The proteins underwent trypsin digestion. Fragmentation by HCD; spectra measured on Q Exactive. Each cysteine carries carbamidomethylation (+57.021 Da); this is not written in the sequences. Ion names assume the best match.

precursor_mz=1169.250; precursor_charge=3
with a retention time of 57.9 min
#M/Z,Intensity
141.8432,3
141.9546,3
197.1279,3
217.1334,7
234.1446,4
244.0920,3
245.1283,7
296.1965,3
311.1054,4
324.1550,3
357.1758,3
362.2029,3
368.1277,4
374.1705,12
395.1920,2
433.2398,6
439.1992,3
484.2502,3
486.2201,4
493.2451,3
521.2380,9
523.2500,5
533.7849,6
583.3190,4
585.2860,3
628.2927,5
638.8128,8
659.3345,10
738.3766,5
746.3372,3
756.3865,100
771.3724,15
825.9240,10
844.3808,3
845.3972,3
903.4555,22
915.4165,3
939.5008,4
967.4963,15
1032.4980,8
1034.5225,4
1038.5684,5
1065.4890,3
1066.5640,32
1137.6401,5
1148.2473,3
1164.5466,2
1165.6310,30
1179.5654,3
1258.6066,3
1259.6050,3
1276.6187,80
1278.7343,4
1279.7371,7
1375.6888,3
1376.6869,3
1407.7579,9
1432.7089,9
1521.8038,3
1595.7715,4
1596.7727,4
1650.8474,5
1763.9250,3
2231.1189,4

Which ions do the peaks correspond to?
y2 at 234.1446; y3 at 362.2029; y4 at 433.2398; y6 at 659.3345; y7 at 756.3865; y8 at 903.4555; y9 at 1032.4980; y10 at 1179.5654; y11 at 1276.6187; y11++ at 638.8128; y12 at 1375.6888; y13 at 1432.7089; y14 at 1595.7715; b7 at 771.3724; b9 at 967.4963; b9++ at 484.2502; b10 at 1066.5640; b10++ at 533.7849; b11 at 1165.6310; b11++ at 583.3190; b13 at 1407.7579; b14 at 1521.8038; b15 at 1650.8474; b15++ at 825.9240; b16 at 1763.9250; y7-H2O at 738.3766; y11-H2O at 1258.6066; a9 at 939.5008; a10 at 1038.5684; a11 at 1137.6401; PV internal at 197.1279; PF-CO internal at 217.1334; EN internal at 244.0920; PF internal at 245.1283; PVV internal at 296.1965; M(+15.99)Y internal at 311.1054; PPE internal at 324.1550; LEN internal at 357.1758; M(+15.99)YG internal at 368.1277; PFE internal at 374.1705; PPEA internal at 395.1920; LENE internal at 486.2201; PFEF internal at 521.2380; PPEAQ internal at 523.2500; y11-H2O iso1 at 1259.6050; y12 iso1 at 1376.6869; y14 iso1 at 1596.7727

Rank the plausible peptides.
SAIRDNNPVVVLENELM(+15.99)YGVPFEFPPEAQSK
P(correct): 0.99

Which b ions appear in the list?
b7, b9, b10, b11, b13, b14, b15 and b16.

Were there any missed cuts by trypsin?
It contains 1, located after R4.